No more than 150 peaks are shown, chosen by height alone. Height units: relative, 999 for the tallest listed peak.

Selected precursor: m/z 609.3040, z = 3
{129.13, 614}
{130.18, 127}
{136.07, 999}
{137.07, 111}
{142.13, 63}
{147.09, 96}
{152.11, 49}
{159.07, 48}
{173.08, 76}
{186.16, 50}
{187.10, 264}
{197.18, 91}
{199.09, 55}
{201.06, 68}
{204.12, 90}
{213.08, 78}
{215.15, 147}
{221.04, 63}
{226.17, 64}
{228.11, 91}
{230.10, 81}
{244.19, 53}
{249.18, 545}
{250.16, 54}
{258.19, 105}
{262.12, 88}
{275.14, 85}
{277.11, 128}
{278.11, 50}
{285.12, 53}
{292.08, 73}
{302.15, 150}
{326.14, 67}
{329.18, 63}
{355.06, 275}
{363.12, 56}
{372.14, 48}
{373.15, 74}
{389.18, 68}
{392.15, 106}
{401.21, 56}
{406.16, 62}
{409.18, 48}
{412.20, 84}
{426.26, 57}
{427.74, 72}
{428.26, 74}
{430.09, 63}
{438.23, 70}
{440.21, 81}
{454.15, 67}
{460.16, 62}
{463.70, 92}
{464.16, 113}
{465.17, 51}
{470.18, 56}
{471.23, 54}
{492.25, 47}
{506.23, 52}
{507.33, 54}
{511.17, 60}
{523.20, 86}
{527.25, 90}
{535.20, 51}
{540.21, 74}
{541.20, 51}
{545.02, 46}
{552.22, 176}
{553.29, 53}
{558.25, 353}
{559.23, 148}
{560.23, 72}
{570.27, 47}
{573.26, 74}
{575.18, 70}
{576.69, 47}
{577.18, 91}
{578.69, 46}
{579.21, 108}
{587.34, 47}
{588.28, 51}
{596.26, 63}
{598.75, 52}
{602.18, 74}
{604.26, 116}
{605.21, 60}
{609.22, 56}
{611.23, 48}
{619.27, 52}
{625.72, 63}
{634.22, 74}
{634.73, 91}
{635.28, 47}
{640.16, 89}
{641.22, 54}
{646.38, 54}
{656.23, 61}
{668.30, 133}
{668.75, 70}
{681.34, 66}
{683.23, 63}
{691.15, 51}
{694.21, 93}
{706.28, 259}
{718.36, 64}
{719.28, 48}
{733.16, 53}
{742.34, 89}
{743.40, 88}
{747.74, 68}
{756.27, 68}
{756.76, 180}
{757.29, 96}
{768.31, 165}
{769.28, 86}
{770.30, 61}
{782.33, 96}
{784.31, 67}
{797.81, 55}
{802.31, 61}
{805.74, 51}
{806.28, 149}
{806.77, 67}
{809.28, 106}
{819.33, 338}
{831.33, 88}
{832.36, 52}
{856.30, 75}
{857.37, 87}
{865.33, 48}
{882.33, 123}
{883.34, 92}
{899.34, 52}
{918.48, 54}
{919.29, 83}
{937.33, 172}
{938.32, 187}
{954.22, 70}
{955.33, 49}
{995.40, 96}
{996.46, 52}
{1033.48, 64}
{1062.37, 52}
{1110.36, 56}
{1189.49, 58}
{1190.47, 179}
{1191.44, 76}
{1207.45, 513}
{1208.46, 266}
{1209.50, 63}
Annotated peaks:
147.09,y(1)
275.14,y(2)
389.18,y(3)
552.22,y(4)
681.34,y(5)
768.31,y(6)
882.33,y(7)
995.40,y(8)
1110.36,y(9)
1207.45,y(10)
604.26,y(10)^2
668.30,y(11)^2
277.11,b(2)
392.15,b(3)
619.27,b(5)
573.26,b(10)^2
129.13,y(1)-18
372.14,y(3)-17
1190.47,y(10)-17
463.70,b(8)-18^2
249.18,a(2)
831.33,b(7) or b(14)-18^2
136.07,Y immonium
553.29,y(4)+i
769.28,y(6)+i
996.46,y(8)+i
1191.44,y(10)-17+i
1208.46,y(10)+i
Candidate peptides:
1. YLDVKPDINSEYNQK (secure, 99%)
Mods: none | Chemical formula: C81H124N20O28 | Monoisotopic mass: 1824.8894 Da | Precursor error: +0.4 ppm | Explained intensity: 34% | Cleavages seen: 13 of 14 | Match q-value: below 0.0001 | Protein match: Putative flavin-binding monooxygenase (Tery_3824, Q10Y06) | Protein's organism: Trichodesmium erythraeum | Order taken from the database: Y1-L2

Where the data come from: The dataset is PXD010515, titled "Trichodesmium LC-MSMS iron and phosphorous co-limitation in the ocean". The sample was prepared from Trichodesmium erythraeum IMS101. Sample conditions: strain: IMS101. Digestion: trypsin. MS instrument: Orbitrap Fusion. Low-resolution MS/MS; allow 0.5 m/z on fragment masses.